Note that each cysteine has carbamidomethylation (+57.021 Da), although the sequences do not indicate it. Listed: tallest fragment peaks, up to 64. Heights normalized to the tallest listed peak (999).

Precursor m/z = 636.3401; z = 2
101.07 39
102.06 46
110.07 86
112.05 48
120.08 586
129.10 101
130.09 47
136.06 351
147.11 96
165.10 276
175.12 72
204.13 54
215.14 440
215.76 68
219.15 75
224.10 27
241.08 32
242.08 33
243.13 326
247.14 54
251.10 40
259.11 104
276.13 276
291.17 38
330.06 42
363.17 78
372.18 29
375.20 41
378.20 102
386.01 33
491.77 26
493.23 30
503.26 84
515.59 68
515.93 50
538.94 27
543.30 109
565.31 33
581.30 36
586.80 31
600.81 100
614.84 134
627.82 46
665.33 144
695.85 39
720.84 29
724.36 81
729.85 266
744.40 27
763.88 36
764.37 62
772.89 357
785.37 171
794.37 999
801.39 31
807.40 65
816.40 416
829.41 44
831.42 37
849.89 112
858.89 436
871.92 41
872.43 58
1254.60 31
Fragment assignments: none made
Proposed peptide: no reliable match
Precursor neutral mass: 1270.666 Da

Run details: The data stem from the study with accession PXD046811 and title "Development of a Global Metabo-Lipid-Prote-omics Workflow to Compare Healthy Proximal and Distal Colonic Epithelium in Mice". Sampled organism(s): Mus musculus. Recorded for this sample: genotype: wild type; health: healthy. Enzyme used for proteolysis: trypsin. Fragmentation: HCD; instrument: Q Exactive HF-X.